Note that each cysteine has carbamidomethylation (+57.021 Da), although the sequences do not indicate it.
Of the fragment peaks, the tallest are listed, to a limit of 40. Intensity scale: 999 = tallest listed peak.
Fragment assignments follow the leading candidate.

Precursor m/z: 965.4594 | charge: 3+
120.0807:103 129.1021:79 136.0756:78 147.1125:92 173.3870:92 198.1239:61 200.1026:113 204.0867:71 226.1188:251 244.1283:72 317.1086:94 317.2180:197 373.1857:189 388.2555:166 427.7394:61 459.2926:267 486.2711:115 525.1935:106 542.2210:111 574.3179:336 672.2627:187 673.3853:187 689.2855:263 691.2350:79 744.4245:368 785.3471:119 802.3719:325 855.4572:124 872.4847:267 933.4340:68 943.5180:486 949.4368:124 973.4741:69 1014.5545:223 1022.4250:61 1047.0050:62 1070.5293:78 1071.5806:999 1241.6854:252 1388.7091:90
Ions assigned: 147.11 -> y1; 317.22 -> y3; 388.26 -> y4; 459.29 -> y5; 574.32 -> y6; 673.39 -> y7; 744.42 -> y8; 872.48 -> y9; 943.52 -> y10; 1014.55 -> y11; 1071.58 -> y12; 1241.69 -> y14; 1388.71 -> y15; 973.47 -> y20^2; 1047.01 -> y21^2; 317.11 -> b3; 542.22 -> b5; 689.29 -> b6; 802.37 -> b7; 949.44 -> b8; 129.10 -> y1-H2O; 855.46 -> y9-NH3; 427.74 -> y9-H2O^2; 525.19 -> b5-NH3; 672.26 -> b6-NH3; 785.35 -> b7-NH3; 198.12 -> internal-PQ-CO; 200.10 -> internal-AQ; 226.12 -> internal-PQ; 373.19 -> internal-PQF; 486.27 -> internal-PQFI; 120.08 -> immonium F
Best hit: SDNPQFIFAQNDEM(+15.99)GLGAAQAVDAAGLK
Reliability: 99%
Mods: oxidation on M14
Theoretical neutral mass: 2893.3552 Da
Intensity explained: 92%
Bonds covered: 18 of 27
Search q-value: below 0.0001
Order taken from the database: S1-N3, P4-Q5, A9-E13, G15-L16, G26-L27

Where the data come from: Sample details: organism: human gut microbiota; material: fecal microbes (stool). Digest: trypsin. MS/MS on Orbitrap Fusion, fragmentation by HCD.